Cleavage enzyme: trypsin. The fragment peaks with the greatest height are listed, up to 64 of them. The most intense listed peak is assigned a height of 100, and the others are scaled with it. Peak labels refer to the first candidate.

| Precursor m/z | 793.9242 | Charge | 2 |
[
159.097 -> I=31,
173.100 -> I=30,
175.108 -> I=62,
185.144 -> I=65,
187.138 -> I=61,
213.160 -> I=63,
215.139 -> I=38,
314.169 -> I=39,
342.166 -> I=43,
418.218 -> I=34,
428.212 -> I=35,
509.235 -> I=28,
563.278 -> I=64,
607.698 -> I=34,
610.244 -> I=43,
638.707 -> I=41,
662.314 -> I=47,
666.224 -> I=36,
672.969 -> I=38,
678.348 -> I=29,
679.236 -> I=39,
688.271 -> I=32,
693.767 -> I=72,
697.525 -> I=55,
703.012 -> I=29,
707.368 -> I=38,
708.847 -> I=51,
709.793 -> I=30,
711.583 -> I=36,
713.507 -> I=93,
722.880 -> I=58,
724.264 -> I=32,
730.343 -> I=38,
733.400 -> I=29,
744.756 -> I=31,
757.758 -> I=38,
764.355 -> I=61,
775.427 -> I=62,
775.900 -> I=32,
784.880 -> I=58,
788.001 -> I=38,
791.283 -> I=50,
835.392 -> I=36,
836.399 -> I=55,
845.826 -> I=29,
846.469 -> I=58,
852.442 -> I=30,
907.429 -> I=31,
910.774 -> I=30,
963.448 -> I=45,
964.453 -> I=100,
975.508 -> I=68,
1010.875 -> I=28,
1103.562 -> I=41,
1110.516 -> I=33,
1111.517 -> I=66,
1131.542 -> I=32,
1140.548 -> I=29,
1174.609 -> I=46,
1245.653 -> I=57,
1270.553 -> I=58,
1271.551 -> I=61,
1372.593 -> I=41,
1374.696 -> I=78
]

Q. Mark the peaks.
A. 213.160 [b2], 563.278 [y5], 775.427 [y7], 846.469 [y8], 975.508 [y9], 1103.562 [y10], 1174.609 [y11], 1245.653 [y12], 1374.696 [y13]

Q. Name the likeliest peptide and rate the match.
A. VLEAAQEALVSSVDR
Conf.: confident
Another precursor seems to contribute: TITC(cam)FGAASMQGWR, 2+, precursor 793.37. Ions: 215.139 [b2], 418.218 [y3], 764.355 [y6], 835.392 [y7], 963.448 [y9], 1110.516 [y10], 1270.553 [y11]